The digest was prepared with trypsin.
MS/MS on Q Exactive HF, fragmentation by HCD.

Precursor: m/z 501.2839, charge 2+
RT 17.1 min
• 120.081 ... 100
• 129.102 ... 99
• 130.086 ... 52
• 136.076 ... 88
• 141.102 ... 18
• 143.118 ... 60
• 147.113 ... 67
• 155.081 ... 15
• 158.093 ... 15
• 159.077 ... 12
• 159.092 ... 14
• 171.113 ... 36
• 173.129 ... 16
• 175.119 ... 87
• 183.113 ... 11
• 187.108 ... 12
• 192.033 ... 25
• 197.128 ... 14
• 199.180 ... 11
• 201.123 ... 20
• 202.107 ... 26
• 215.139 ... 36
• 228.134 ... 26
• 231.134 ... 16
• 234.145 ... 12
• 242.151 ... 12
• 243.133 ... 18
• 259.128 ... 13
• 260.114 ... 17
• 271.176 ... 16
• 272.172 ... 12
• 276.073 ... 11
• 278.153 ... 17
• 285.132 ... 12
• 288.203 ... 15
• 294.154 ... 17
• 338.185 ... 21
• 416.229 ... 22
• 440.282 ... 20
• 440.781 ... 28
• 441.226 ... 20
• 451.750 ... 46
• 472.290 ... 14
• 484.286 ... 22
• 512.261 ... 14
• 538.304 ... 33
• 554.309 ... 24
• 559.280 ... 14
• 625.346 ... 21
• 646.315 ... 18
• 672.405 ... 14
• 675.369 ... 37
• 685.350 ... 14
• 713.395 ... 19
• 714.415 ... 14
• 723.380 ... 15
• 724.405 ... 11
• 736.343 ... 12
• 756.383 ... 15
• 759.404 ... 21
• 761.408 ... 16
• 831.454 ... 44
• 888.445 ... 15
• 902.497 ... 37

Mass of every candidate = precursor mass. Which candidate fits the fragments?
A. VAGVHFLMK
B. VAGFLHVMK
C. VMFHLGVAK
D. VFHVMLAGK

Choice A, VAGVHFLMK.

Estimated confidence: 99%
Matched peaks: [(120.081, "imm(F)"), (129.102, "y1-H2O"), (130.086, "y1-NH3"), (143.118, "a2"), (147.113, "y1"), (171.113, "b2"), (228.134, "b3"), (278.153, "y2"), (294.154, "internal GVH"), (338.185, "y5++"), (416.229, "y7++"), (441.226, "internal GVHF"), (451.750, "y8++"), (538.304, "y4"), (675.369, "y5"), (724.405, "b7"), (831.454, "y7"), (902.497, "y8")]